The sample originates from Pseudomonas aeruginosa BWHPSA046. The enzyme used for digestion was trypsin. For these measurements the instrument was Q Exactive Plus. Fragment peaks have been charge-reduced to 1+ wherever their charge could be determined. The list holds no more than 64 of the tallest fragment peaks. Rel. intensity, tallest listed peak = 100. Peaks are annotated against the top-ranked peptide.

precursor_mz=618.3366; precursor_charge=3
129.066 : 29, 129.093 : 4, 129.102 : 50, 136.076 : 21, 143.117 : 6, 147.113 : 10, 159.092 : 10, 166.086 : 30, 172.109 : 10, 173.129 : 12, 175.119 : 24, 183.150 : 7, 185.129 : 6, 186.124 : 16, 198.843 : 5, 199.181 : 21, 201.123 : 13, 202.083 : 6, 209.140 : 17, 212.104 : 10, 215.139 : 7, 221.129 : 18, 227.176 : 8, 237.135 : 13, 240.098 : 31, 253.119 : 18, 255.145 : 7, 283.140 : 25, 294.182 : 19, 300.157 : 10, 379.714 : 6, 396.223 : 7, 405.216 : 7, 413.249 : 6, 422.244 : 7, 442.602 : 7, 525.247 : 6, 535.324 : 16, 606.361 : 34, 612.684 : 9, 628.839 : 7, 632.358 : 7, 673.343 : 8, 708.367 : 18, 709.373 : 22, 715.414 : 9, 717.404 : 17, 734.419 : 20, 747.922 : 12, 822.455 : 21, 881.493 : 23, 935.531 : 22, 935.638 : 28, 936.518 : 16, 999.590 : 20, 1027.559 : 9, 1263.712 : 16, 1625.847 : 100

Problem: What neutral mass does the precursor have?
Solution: Evaluating 3 × (m/z − 1.00728) gives 1851.988 Da.

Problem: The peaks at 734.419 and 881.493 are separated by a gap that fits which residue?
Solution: The gap amounts to 147.074; the matching residue is phenylalanine (F) at residue mass 147.068.

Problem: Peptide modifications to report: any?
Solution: Negative.

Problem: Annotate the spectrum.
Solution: 147.113 [y1 +K], 294.182 [y2 +F], 422.244 [y3 +Q], 535.324 [y4 +L], 606.361 [y5 +A], 734.419 [y6 +Q], 881.493 [y7 +F], 1263.712 [y11], 632.358 [y11²⁺], 129.102 [y1-H2O], 405.216 [y3-NH3], 717.404 [y6-NH3], 240.098 [b2-H2O]

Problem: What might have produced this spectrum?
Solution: EQFGKPLATFQALQFK (99%)

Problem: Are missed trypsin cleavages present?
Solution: Zero missed sites.